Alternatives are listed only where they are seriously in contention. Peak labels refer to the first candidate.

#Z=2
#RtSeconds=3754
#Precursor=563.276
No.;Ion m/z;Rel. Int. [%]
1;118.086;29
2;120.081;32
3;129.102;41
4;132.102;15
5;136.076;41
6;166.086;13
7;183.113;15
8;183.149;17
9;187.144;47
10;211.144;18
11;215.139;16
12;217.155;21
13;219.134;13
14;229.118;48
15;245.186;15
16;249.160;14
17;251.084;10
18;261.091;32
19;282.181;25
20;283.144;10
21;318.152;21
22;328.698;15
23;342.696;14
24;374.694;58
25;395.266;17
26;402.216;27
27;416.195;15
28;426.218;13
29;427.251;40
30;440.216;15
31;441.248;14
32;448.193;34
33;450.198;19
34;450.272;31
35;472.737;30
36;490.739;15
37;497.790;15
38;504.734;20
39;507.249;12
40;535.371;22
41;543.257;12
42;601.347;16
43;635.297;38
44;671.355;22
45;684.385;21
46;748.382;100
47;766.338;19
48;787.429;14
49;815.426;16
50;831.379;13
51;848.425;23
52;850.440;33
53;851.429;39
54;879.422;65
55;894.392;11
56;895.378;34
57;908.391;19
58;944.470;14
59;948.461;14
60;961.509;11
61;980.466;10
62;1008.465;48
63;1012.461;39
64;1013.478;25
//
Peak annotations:
118.086 → y1
120.081 → Imm-F
183.149 → a2
211.144 → b2
229.118 → y2-H2O
374.694 → b6 2+
440.216 → b7 2+
504.734 → b8 2+
601.347 → b5
635.297 → int(PRSFM(ox))
684.385 → b6-CH4SO
748.382 → b6
766.338 → int(PRSFM(ox)M)
815.426 → b7-CH4SO
851.429 → a7
879.422 → b7
944.470 → b8-CH4SO
948.461 → y8-CH4SO
980.466 → a8
1008.465 → b8
1012.461 → y8
What it could be:
1. IPRSFM(ox)MEV (confidence 99%)
Modifications: oxidation on M6; Intensity explained: 43%; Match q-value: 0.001; Species: Homo sapiens; Residues whose order the peaks leave open: R3-F5

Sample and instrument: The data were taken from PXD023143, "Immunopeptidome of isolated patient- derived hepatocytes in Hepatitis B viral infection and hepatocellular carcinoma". Species of origin: Homo sapiens. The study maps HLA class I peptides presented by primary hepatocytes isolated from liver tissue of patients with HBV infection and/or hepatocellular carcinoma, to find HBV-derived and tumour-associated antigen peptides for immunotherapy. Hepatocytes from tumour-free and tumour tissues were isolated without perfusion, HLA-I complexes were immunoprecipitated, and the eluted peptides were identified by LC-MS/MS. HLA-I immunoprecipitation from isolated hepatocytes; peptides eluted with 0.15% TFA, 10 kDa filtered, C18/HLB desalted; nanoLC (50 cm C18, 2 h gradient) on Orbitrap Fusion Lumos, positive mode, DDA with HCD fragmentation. Sample conditions: extract: HLA-I bound peptides (immunoprecipitation). Undigested sample; no protease applied. Mass spectrometer: Orbitrap Fusion Lumos. Fragmentation method: HCD.